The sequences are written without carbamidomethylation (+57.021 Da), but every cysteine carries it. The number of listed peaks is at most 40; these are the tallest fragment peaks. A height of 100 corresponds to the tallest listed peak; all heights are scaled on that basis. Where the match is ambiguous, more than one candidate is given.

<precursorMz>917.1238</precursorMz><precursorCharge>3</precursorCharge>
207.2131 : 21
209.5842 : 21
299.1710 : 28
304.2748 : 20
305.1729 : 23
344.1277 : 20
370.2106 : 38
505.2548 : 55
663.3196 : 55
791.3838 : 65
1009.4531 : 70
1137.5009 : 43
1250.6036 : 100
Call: ALNALGATPMDLMSILQSMQSAGCLR - 90%
Modifications: only the fixed ones
Formula: C114H197N33O37S4
Monoisotopic mass: 2748.3431 Da
Cleavages seen: 8 of 25
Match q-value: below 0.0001
Measured neutral mass: 2748.350 Da
Order not fixed by the main ion series: A1-N3, L5-I15, S18-M19, S21-A22, G23-R26
Annotated peaks: b3 at 299.17, internal-PMD at 344.13, b4 at 370.21, y4 at 505.25, y6 at 663.32, y7 at 791.38, y9 at 1009.45, y10 at 1137.50, y11 at 1250.60

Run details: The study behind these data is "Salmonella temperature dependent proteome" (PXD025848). Biological source: Salmonella enterica subsp. enterica serovar Typhimurium str. 14028S. The sample: strain: 14028s (NCTC 12023); genotype: wild type; material: whole cell lysate; treatment: growth temperature 20 °C; medium: LB medium. Digestion protease: trypsin. What were the spectra measured on? Q Exactive.